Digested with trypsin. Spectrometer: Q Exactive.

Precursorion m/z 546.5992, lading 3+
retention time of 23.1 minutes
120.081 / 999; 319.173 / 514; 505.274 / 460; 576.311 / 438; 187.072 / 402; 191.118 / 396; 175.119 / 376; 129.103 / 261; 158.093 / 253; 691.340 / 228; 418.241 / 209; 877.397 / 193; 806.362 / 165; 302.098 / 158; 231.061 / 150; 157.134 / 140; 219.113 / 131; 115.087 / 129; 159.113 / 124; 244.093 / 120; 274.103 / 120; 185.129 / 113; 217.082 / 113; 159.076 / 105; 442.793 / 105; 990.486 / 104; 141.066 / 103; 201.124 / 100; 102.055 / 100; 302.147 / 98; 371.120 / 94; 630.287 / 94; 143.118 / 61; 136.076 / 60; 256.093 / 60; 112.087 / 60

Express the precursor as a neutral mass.
1636.776 Da, which is the difference m/z − 1.00728 multiplied by 3.

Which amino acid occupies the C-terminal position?
R, arginine.

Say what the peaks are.
175.119,y1
319.173,y3
418.241,y4
505.274,y5
576.311,y6
691.340,y7
806.362,y8
877.397,y9
990.486,y10
219.113,b2
158.093,y1-NH3
302.147,y3-NH3
630.287,b7-H2O
191.118,a2
141.066,int. AS-H2O
157.134,int. IA-CO
159.076,int. AS
185.129,int. IA
187.072,int. GE
231.061,int. DD
244.093,int. GEG
256.093,int. SGE-H2O
274.103,int. SGE
302.098,int. ADD
102.055,imm(E)
112.087,imm(R-NH3)
120.081,imm(F)

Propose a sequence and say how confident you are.
AFSGEGVIADDASVGSR (firm)

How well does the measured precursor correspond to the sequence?
Theory gives m/z 546.5970; the error is then +4.0 ppm.

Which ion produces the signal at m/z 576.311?
Ion y6 is the peak at m/z 576.311: the last 6 residues (ASVGSR), charge 1+.

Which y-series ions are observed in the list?
y1, y3, y4, y5, y6, y7, y8, y9 and y10.